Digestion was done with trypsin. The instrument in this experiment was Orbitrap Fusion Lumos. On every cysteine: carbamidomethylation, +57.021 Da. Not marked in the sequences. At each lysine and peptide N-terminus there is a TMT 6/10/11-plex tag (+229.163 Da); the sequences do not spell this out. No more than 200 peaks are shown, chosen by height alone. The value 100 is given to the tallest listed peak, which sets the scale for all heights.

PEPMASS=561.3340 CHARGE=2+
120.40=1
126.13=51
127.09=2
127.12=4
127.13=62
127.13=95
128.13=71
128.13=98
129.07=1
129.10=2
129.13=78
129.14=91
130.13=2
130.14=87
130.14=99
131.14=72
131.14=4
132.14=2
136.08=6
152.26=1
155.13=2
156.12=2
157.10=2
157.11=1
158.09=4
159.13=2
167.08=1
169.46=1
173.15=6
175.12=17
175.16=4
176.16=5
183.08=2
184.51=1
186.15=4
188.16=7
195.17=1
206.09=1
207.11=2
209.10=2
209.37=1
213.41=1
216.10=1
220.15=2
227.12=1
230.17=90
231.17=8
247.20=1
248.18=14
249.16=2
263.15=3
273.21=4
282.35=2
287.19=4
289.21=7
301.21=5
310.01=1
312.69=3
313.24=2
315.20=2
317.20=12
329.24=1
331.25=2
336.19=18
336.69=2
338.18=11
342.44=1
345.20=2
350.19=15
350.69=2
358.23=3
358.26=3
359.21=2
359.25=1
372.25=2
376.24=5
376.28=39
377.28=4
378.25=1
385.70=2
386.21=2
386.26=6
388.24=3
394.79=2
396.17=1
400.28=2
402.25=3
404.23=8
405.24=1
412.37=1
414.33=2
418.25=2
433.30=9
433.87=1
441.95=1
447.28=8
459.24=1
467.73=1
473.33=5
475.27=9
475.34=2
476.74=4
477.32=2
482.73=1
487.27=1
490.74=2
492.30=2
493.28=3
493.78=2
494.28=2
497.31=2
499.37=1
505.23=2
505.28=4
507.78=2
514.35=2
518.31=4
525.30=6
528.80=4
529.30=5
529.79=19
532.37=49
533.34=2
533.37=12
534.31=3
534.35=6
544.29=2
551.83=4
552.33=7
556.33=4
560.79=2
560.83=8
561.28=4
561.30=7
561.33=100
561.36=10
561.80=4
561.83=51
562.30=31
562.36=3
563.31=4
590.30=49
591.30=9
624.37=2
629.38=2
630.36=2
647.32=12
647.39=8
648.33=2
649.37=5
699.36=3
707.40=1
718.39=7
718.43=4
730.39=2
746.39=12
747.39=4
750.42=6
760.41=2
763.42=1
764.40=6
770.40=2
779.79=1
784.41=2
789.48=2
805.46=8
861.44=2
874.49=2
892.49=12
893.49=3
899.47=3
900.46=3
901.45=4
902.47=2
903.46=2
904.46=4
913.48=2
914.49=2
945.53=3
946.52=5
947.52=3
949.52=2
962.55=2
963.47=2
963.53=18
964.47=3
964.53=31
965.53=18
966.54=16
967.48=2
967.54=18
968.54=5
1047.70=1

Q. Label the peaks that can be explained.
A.
- 126.13: reporter ion
- 127.12: reporter ion
- 127.13: reporter ion
- 127.13: reporter ion
- 128.13: reporter ion
- 128.13: reporter ion
- 129.13: reporter ion
- 129.14: reporter ion
- 130.13: reporter ion
- 130.14: reporter ion
- 130.14: reporter ion
- 131.14: reporter ion
- 131.14: reporter ion
- 132.14: reporter ion 13C
- 230.17: whole tag
- 231.17: whole tag 13C
- 289.21: a(1)
- 317.20: b(1)
- 358.26: y(1)-18
- 359.25: y(1)-17
- 376.24: a(2)
- 376.28: y(1)
- 377.28: y(1) 13C
- 404.23: b(2)
- 405.24: b(2) 13C
- 447.28: a(3)
- 475.27: b(3)
- 475.34: y(2)
- 514.35: y(3)-18
- 532.37: y(3)
- 533.37: y(3) 13C
- 552.33: precursor-18^2
- 561.33: precursor^2
- 561.83: precursor^2 13C
- 562.30: a(4)
- 563.31: a(4) 13C
- 590.30: b(4)
- 591.30: b(4) 13C
- 629.38: y(4)-18
- 630.36: y(4)-17
- 647.32: b(5)
- 647.39: y(4)
- 648.33: b(5) 13C
- 718.39: a(6)
- 718.43: y(5)
- 746.39: b(6)
- 747.39: b(6) 13C
- 805.46: y(6)

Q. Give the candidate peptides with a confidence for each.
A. SSAN[Deamidated]GVK
Match probability: 99%

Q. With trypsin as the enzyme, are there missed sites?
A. Missed sites: 0.

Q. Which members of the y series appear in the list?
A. y1, y2, y3, y4, y5 and y6.